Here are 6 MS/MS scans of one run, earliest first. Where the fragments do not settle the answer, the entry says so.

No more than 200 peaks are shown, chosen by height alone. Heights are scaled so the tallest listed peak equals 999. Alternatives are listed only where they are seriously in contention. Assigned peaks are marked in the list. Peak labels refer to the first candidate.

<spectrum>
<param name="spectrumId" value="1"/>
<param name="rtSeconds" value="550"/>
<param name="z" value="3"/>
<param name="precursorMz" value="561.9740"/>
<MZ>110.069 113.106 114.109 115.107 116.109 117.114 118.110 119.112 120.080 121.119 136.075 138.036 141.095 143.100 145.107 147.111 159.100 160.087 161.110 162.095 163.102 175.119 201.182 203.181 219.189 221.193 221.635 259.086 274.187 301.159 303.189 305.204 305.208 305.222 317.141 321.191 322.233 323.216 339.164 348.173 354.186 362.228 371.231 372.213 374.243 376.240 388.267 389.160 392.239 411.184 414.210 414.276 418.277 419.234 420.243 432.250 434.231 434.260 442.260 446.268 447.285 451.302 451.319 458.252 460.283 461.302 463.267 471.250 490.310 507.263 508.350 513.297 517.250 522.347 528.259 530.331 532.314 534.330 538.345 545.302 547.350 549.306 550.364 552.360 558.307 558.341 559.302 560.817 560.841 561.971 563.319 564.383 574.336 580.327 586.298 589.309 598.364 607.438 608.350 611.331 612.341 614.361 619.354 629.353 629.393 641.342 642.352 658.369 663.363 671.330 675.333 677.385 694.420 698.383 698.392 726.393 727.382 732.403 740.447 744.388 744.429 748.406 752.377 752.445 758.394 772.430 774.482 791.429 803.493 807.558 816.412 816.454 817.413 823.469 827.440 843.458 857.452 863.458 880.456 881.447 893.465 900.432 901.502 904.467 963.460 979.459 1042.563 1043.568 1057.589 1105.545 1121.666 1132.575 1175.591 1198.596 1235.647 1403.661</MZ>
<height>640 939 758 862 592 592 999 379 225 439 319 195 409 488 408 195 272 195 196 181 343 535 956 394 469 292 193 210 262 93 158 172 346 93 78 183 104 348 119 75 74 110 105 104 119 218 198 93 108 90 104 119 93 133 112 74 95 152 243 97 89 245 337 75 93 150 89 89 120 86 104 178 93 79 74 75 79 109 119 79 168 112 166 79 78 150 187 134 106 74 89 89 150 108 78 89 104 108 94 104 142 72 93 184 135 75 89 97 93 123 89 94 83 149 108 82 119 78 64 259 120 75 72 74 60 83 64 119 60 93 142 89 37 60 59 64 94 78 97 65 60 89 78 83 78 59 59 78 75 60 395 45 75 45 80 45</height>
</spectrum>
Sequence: no confident match

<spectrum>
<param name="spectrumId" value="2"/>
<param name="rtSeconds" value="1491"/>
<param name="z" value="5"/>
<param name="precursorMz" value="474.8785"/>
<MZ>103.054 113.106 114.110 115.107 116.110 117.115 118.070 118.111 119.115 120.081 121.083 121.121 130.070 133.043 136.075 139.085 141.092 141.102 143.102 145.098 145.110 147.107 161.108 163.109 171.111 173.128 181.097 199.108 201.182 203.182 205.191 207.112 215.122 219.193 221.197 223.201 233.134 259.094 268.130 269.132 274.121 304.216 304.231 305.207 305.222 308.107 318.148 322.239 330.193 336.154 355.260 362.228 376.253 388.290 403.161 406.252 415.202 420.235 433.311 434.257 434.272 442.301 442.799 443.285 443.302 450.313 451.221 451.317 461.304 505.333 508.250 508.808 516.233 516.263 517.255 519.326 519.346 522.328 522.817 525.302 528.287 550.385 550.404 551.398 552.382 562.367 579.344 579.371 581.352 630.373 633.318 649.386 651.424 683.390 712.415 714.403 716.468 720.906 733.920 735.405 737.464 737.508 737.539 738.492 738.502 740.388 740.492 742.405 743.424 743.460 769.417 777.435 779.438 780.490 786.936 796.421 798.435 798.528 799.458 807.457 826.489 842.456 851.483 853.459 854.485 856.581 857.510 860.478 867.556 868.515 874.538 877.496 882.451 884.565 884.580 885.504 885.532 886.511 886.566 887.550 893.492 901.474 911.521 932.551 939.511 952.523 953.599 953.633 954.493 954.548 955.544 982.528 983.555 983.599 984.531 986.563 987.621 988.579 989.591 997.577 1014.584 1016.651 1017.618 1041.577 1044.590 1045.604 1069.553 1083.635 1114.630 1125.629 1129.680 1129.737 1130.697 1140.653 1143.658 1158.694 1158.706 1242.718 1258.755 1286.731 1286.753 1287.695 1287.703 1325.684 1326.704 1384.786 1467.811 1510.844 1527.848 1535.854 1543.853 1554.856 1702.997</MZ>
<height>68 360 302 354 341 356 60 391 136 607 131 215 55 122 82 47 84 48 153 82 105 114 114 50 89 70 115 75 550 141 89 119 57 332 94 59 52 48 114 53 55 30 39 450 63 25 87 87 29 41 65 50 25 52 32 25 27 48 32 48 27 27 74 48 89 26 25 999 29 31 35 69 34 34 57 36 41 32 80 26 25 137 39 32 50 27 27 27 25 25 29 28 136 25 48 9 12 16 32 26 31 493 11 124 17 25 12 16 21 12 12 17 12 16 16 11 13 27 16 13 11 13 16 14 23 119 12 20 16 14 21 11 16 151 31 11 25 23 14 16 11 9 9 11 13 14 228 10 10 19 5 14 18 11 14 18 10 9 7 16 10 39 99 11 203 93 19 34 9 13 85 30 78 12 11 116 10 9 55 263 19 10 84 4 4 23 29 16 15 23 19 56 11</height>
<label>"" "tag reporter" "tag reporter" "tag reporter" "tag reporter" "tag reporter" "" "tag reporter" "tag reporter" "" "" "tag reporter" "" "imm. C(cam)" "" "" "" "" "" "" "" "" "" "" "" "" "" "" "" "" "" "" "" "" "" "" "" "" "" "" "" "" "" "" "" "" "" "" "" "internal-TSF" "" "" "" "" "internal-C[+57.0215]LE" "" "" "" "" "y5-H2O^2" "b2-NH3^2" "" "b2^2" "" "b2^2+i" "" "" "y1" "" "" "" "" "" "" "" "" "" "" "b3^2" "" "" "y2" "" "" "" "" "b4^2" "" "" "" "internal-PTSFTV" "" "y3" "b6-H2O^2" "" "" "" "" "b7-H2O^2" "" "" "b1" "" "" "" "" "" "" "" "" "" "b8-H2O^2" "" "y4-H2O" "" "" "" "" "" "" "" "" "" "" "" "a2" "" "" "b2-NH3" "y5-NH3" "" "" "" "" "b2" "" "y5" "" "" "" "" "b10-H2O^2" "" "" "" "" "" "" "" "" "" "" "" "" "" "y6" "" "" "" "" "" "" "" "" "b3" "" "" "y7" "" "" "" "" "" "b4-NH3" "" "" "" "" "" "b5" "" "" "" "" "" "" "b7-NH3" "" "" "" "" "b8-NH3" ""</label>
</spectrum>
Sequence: [+304.2054]-K[+304.2054]FC[+57.0215]LEPTSFTVK[+304.2054] isolated at M+1, confident
Modified residues: an iTRAQ 8-plex tag on the N-terminus, an iTRAQ 8-plex tag on K1, carbamidomethylation on C3 and an iTRAQ 8-plex tag on K12
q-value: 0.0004
Residues whose order the peaks leave open: S8-F9

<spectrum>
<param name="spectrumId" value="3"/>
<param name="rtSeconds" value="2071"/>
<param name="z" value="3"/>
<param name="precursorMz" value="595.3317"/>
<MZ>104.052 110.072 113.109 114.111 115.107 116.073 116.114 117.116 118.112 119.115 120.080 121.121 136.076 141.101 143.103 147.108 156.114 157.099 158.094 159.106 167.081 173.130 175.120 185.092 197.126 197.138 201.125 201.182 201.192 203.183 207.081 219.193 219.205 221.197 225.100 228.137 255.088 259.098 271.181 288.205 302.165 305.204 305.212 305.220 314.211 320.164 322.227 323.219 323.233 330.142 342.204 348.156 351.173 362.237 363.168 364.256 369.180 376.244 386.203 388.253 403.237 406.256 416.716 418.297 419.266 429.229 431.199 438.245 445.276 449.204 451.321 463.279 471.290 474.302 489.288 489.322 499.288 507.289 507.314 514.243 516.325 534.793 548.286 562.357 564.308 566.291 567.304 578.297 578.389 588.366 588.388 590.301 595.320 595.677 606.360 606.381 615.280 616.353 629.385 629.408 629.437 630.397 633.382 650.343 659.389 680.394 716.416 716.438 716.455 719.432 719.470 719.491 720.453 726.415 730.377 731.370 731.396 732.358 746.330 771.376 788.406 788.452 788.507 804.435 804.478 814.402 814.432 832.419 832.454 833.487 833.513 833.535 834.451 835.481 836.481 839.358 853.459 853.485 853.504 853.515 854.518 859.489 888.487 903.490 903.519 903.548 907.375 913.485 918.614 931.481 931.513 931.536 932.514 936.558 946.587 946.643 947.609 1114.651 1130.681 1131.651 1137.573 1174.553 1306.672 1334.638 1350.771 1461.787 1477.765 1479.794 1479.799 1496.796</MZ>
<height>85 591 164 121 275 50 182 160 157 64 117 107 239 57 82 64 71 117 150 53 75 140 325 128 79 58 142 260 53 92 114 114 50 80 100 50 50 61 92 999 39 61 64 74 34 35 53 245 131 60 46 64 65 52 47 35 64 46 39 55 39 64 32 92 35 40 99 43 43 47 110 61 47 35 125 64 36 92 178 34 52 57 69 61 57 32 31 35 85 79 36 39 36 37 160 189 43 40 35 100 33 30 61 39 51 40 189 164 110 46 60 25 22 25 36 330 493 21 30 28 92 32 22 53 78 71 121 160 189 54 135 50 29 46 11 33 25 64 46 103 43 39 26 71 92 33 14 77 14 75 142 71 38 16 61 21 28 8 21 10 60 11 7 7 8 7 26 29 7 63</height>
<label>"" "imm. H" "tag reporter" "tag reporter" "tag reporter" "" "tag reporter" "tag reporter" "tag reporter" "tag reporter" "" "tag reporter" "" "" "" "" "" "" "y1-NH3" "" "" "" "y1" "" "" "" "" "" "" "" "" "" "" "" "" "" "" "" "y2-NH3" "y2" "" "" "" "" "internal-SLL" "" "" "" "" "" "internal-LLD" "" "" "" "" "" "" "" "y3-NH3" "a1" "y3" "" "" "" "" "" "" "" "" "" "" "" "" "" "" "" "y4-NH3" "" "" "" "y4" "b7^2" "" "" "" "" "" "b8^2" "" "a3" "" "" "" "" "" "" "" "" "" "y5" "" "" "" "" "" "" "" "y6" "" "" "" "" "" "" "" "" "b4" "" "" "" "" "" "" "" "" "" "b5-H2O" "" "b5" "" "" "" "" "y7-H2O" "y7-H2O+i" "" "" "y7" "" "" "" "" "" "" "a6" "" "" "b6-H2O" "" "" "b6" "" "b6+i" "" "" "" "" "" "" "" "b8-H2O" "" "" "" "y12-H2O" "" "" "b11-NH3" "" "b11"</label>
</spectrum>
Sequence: [+304.2054]-Q[-17.0265]LSDTVHSLLDLR, leaning

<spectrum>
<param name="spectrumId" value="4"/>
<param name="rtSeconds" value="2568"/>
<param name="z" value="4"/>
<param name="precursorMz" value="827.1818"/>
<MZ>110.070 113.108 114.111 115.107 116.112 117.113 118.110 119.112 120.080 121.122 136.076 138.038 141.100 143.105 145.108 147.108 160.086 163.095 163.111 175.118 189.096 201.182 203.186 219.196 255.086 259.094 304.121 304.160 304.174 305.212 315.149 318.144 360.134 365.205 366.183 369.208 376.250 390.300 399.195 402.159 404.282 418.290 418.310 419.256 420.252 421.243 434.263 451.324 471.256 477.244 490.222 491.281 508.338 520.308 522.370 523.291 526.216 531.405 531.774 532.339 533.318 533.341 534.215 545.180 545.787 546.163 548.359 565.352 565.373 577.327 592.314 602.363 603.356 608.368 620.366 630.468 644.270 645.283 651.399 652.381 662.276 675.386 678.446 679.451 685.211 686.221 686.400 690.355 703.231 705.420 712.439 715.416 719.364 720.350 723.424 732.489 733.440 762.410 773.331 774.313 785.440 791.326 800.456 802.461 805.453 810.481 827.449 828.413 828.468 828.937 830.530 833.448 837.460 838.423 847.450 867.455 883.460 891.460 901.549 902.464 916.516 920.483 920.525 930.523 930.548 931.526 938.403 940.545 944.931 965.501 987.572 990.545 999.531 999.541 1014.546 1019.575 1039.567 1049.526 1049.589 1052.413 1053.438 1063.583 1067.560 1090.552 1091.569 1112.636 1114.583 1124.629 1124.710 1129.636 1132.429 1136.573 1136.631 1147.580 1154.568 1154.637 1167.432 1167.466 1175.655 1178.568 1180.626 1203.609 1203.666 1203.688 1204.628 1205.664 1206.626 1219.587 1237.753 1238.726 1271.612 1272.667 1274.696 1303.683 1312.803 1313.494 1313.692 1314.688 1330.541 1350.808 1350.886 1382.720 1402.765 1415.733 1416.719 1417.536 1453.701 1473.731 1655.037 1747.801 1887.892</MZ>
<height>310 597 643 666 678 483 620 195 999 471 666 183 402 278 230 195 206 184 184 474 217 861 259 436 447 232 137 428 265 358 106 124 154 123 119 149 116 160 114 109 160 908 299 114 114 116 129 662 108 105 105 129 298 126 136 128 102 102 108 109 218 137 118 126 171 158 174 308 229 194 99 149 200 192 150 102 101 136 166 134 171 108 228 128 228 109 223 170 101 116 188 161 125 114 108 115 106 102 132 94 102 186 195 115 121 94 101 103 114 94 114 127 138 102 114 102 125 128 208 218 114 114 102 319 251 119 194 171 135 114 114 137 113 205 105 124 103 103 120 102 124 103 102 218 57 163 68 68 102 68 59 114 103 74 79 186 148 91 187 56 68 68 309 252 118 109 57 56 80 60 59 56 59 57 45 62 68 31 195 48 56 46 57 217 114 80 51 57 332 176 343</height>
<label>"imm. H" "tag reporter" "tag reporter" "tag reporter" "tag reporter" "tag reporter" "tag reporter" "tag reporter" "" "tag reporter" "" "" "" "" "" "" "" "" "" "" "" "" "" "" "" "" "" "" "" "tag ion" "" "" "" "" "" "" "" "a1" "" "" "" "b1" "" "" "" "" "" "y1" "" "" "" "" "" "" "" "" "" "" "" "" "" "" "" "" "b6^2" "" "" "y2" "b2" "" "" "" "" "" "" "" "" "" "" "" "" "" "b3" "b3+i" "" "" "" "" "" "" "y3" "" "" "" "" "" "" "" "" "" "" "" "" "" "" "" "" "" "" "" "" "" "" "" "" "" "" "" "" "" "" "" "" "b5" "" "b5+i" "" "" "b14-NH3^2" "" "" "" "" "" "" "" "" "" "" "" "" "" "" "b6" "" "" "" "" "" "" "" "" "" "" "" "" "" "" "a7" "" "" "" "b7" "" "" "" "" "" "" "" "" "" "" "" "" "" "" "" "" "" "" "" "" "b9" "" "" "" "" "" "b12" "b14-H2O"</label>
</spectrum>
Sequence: [+304.2054]-LFLHDC[+57.0215]LPN[+0.9840]GC[+57.0215]DASVLISSTSFNK[+304.2054] isolated at M+1, leaning or [+304.2054]-LFLHDC[+57.0215]LPNGC[+57.0215]DASVLISSTSFNK[+304.2054] isolated at M+2, doubtful

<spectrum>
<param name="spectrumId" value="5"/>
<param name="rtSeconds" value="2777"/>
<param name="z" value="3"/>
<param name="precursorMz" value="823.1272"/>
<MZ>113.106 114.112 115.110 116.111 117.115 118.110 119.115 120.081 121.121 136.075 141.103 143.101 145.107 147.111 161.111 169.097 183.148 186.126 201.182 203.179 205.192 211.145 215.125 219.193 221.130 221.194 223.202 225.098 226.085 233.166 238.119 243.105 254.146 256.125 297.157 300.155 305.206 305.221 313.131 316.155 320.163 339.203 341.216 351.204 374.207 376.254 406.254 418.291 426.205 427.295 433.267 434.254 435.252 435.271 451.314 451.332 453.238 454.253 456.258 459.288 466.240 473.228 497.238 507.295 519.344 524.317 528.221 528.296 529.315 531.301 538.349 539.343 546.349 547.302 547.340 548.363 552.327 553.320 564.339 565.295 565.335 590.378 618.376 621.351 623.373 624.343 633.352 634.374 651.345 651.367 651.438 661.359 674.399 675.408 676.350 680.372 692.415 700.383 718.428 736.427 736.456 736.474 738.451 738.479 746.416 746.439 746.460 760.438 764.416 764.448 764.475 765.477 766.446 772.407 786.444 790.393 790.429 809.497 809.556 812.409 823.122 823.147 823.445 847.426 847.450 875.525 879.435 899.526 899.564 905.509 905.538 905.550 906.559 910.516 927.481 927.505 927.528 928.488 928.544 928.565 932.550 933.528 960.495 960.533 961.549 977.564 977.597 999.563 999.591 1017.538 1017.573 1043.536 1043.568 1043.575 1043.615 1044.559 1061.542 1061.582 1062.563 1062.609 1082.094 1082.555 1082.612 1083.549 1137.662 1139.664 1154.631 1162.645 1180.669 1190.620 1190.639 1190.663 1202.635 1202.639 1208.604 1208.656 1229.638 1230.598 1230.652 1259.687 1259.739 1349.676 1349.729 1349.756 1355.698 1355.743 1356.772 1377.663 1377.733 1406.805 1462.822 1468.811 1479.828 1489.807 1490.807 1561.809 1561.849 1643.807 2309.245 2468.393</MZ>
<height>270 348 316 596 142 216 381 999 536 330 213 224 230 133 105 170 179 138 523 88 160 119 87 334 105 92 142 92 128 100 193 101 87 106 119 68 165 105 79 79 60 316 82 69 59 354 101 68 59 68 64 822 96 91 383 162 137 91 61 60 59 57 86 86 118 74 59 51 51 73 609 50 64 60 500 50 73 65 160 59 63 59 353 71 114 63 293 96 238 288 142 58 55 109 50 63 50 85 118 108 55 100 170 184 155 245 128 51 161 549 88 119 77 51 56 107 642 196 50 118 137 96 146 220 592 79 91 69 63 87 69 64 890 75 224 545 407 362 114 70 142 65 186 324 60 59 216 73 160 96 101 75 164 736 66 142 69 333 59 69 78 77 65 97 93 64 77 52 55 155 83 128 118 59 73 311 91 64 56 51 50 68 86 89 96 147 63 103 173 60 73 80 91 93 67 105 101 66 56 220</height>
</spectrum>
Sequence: unknown

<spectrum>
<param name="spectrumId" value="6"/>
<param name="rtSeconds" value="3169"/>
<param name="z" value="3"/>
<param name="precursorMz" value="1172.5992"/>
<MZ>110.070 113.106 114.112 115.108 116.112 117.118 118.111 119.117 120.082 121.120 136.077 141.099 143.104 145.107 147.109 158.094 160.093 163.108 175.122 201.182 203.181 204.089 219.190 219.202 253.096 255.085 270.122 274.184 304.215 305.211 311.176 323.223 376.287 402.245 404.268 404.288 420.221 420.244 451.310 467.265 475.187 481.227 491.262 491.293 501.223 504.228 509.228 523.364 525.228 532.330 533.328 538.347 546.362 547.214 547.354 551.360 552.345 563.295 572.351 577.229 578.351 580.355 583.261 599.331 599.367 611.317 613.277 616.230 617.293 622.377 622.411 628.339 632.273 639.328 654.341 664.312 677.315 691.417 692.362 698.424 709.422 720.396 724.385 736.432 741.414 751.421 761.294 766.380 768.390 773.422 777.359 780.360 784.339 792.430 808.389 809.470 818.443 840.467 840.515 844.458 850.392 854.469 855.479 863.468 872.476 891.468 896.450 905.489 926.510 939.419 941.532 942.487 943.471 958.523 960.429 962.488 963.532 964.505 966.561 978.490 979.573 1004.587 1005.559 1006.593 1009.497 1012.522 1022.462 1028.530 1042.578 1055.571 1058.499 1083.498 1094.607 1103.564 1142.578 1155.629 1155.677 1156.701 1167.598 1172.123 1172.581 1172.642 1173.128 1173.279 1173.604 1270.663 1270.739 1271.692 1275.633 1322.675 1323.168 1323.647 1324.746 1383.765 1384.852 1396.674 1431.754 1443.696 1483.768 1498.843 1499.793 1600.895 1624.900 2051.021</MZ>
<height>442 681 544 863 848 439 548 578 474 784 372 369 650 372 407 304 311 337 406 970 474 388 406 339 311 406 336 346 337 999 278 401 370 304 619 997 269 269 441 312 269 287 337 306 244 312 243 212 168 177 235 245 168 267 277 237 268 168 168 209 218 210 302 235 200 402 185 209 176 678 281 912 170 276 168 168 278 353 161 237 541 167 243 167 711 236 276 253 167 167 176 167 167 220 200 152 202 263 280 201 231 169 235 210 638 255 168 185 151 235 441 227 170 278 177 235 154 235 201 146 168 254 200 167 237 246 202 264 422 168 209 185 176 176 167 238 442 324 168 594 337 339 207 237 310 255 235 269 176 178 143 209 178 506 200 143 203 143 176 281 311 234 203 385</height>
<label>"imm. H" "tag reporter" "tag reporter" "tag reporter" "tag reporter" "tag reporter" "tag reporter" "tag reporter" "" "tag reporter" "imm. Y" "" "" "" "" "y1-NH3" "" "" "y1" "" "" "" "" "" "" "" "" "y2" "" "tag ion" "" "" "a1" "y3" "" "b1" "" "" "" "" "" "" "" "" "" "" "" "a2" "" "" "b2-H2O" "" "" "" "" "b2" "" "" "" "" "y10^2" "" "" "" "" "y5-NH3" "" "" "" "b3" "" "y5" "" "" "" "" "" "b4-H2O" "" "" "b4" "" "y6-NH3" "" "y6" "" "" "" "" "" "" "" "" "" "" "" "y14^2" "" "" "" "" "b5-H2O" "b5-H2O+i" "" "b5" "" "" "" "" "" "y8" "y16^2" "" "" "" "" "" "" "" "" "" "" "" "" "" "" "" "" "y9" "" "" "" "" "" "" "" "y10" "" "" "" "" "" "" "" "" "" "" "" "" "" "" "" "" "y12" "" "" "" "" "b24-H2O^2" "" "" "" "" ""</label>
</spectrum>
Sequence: [+304.2054]-VFASYPNGYNVDFTHDIDLTTVLPEQVR isolated at M+1, tentative or [+304.2054]-VFASYPN[+0.9840]GYNVDFTHDIDLTTVLPEQVR, tentative or [+304.2054]-VFASYPNGYN[+0.9840]VDFTHDIDLTTVLPEQVR, doubtful

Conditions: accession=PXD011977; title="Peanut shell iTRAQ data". Sample from Arachis hypogaea. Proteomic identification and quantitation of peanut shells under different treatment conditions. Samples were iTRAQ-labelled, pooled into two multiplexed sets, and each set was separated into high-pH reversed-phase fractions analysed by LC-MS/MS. Sample details: run type: fraction series; material: shell; extract: high-pH reversed-phase peptide fraction; itraq channels: mixed treatment conditions. Proteins were cut into peptides with trypsin. Mass spectrometer used: TripleTOF 5600.